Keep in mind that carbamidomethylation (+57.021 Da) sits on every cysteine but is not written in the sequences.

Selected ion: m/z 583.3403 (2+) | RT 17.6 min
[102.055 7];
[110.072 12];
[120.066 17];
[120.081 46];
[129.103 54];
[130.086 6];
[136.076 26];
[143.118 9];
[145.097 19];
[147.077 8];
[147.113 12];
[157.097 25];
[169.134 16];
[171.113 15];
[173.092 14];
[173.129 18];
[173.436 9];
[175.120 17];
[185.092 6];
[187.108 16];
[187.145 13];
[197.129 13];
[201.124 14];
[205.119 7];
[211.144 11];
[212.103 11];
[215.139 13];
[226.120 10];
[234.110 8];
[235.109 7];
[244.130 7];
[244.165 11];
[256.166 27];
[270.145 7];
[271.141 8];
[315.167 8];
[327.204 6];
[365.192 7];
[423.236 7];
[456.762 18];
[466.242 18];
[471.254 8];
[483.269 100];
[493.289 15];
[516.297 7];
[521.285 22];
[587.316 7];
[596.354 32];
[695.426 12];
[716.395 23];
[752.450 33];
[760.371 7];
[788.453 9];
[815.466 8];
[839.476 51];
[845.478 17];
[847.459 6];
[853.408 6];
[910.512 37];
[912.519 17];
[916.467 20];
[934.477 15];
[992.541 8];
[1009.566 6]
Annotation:
  175.12 y1
  483.27 y4
  596.35 y5
  695.43 y6
  752.45 y7
  839.48 y8
  910.51 y9
  157.10 b2
  256.17 b3
  327.20 b4
  471.25 b6
  466.24 y4-NH3
  129.10 a2
  143.12 int VA-CO
  171.11 int VA
  211.14 int LP
  212.10 int PN
  226.12 int SGV-H2O
  244.13 int SGV
  315.17 int VASG
What it could be:
1) GVVASGVLPPNR: high
Modified residues: none; Formula: C51H88N16O15; Calculated mass: 1164.6615 Da; Mass error: +3.9 ppm; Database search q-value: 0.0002; Neutral mass: 1164.666 Da; Order not shown by the fragments: G1-V2, P9-N11

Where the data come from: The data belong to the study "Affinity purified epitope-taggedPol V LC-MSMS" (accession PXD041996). Organism(s): Arabidopsis thaliana. Peptides were produced with trypsin as the protease. Instrument: Q Exactive; fragmentation: HCD.